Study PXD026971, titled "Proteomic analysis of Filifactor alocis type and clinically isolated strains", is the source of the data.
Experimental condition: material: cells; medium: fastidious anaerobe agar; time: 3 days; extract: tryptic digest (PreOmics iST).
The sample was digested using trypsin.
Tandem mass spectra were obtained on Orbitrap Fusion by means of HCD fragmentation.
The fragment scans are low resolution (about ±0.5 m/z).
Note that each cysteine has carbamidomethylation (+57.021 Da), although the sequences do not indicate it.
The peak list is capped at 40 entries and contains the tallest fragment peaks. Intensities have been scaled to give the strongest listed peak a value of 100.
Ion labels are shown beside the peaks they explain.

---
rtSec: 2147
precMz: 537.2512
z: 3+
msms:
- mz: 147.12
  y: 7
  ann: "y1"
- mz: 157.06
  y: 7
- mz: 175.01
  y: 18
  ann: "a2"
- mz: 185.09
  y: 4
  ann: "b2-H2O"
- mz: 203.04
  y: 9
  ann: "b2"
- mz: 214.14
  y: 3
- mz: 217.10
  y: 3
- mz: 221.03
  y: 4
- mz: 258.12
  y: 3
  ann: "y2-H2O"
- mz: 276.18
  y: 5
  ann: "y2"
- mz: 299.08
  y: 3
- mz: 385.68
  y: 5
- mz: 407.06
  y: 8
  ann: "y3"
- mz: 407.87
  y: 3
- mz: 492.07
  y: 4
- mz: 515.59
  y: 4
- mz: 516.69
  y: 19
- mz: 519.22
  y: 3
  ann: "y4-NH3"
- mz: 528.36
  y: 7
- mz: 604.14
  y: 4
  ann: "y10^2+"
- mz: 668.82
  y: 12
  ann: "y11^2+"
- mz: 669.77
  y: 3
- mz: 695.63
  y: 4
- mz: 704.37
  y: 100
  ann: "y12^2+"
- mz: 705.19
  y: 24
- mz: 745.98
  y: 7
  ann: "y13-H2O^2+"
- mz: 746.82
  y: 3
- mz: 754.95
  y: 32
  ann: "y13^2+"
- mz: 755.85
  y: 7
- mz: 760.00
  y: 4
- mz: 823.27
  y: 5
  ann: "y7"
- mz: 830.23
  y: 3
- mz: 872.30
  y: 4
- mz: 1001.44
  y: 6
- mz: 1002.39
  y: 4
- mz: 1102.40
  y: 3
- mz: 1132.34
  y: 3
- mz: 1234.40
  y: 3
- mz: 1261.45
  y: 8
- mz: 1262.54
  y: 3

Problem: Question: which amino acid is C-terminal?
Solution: Lysine (K).

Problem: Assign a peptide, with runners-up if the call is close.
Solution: TTAERLDSAEEMEK
P(correct): 0.99

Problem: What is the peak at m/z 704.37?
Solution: m/z 704.37 is labelled y12^2+, which refers to the last 12 residues (AERLDSAEEMEK), charge 2+.

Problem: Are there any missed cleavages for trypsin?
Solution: Yes: after R5 (1 in all).

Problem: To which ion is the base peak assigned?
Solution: The peak at m/z 704.37 is y12^2+: the last 12 residues (AERLDSAEEMEK), charge 2+.

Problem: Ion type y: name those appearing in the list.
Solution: y1, y2, y3, y7, y10, y11, y12 and y13.